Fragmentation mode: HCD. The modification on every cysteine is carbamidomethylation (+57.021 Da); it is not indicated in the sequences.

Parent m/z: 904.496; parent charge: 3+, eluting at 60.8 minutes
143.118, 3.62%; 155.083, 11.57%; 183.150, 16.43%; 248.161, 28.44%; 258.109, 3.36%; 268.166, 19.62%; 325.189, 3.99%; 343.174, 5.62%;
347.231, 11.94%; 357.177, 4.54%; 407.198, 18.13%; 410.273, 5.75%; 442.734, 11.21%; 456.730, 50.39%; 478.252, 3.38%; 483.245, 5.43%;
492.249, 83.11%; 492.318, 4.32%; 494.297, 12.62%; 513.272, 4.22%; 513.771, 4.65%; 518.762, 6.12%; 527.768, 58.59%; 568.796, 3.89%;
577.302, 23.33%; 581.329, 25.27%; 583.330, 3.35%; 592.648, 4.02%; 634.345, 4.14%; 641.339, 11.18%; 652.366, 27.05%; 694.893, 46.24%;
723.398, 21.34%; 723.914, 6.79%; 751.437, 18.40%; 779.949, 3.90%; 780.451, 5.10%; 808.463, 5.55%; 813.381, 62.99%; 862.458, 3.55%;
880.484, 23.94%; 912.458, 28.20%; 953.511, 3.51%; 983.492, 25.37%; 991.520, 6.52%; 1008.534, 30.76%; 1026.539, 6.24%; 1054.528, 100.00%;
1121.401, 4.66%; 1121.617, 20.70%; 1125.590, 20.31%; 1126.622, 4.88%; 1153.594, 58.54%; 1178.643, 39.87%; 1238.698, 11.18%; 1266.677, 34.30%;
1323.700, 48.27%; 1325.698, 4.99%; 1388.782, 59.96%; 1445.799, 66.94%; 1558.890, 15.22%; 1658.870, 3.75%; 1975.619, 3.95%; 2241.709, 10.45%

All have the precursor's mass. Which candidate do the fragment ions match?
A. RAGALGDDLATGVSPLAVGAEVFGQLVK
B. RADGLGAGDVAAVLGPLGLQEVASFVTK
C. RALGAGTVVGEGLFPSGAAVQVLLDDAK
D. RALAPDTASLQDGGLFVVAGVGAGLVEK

Select B (RADGLGAGDVAAVLGPLGLQEVASFVTK).

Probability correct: 99%
Explained peaks:
1054.528  b12
492.249  b11(2+)
1445.799  y14
813.381  b9
1388.782  y13
527.768  b12(2+)
1153.594  b13
456.730  b10(2+)
1323.700  b15
694.893  y13(2+)
1178.643  y11
1266.677  b14
1008.534  y9
248.161  y2
912.458  b10
652.366  y6
983.492  b11
581.329  y5
880.484  y8
577.302  b13(2+)
723.398  y14(2+)
1121.617  y10
268.166  int. LGP
751.437  y7
407.198  b9(2+)
1558.890  y15
494.297  y4
347.231  y3
155.083  int. GP
641.339  b7
991.520  y9-NH3
1026.539  a12
518.762  b12-H2O(2+)
343.174  b3
483.245  b11-H2O(2+)
780.451  y15(2+)+i
357.177  int. QEV
513.272  b5
325.189  int. GPLG
779.949  y15(2+)
568.796  b13-NH3(2+)
862.458  y8-H2O
258.109  int. QE